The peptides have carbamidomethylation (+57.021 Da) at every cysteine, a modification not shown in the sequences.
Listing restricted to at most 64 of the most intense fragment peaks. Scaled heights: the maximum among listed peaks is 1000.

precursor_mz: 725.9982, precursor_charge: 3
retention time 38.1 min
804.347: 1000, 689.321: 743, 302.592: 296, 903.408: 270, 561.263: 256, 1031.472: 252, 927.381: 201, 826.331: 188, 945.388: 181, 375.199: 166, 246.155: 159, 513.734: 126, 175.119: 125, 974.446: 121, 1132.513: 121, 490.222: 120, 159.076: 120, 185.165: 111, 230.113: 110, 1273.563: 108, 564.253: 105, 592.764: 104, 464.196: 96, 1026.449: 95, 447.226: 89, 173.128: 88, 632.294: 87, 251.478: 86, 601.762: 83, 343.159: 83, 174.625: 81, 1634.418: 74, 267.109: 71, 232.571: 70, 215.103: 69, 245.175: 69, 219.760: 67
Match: TPDHETYTVTGAVDGAADEAR
Probability correct: 99%
Modifications: none
Calculated mass: 2174.9716 Da
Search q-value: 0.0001
Protein: Eisosome protein 1 (ASPBRDRAFT_45014, A0A1L9UGF9)
Species: Aspergillus brasiliensis
Precursor neutral mass: 2174.973 Da
Stretches of unproven order: T1-T8
Assigned peaks: y1+ 175.119; y2+ 246.155; y3+ 375.199; y4+ 490.222; y5+ 561.263; y6+ 632.294; y7+ 689.321; y8+ 804.347; y9+ 903.408; y10+ 974.446; y11+ 1031.472; y12+ 1132.513; b8+ 945.388; b11++ 601.762; b12+ 1273.563; b7-H2O+ 826.331; b8-H2O+ 927.381; b8-H2O++ 464.196; b9-H2O+ 1026.449; b9-H2O++ 513.734; b10-H2O++ 564.253; b11-H2O++ 592.764; int. TG 159.076; int. VD 215.103; int. TGA 230.113; int. HE 267.109; int. GAVD 343.159

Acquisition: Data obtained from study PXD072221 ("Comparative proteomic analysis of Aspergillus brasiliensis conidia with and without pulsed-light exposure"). The sample comes from Aspergillus brasiliensis CBS 101740. Conditions of this sample: strain: CBS 101740; material: conidia; treatment: untreated control; dose: 0 J/cm2. Digested with trypsin. Source instrument: Q Exactive HF.